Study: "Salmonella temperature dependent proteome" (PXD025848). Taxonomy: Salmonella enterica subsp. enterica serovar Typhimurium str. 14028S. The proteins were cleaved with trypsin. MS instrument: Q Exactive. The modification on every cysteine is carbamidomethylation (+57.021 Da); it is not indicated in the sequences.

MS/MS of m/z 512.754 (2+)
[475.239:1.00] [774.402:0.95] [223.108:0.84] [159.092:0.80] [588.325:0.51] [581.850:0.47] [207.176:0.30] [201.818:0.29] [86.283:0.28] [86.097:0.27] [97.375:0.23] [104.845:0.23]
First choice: SYWLGGWR, strong, 90%
Formula: C50H65N13O11; Monoisotopic mass: 1023.4926 Da; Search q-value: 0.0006
Explained peaks: y4+ 475.239, y6+ 774.402, a2+ 223.108, Imm-W 159.092, y5+ 588.325, Imm-L/I 86.097